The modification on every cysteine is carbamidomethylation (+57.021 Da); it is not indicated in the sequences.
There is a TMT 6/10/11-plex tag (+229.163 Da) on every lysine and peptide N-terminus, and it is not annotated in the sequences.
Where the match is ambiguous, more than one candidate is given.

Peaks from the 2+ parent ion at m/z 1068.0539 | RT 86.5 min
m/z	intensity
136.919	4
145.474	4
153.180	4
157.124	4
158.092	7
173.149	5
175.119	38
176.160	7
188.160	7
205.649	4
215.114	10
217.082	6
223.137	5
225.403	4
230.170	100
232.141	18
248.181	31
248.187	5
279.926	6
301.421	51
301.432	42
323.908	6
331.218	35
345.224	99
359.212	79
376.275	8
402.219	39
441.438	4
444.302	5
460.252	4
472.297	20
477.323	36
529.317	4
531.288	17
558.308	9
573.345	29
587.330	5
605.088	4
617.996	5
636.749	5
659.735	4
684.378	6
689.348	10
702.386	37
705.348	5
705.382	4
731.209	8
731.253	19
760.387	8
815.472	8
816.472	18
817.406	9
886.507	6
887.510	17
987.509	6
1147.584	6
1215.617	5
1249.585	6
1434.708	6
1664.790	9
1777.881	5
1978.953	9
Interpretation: EITELATCAAVSEADIGR (probable, 90%)
Modifications: only the fixed ones; Elemental formula: C86[13C]4H152N23[15N]O33S; Calculated mass: 2134.0779 Da; Intensity explained: 54%; Source protein: Protein SON (Son, Q9QX47); Location: 1603-1620; Organism: Mus musculus; Observed mass: 2134.093 Da
Peak annotations: 230.170: whole tag, 345.224: y3, 359.212: b1, 175.119: y1, 702.386: b4, 331.218: a1, 573.345: b3, 472.297: b2, 232.141: y2, 531.288: y5, 215.114: y2-NH3, 815.472: b5, 158.092: y1-NH3, 684.378: b4-H2O, 886.507: b6, 1147.584: b8, 217.082: int. SE, 1249.585: y12, 444.302: a2, 460.252: y4

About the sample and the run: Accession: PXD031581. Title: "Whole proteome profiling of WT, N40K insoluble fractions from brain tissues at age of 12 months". The sample was obtained from Mus musculus. Conditions of this sample: run type: fraction series; material: hippocampus; time: 12 months of age; extract: RIPA-insoluble fraction (8 M urea, 2% SDS); tmt mix: wild type and N40K transgenic; fraction: 30. Proteolysis was carried out with trypsin. Fragmentation was carried out by HCD, with Q Exactive HF as the instrument.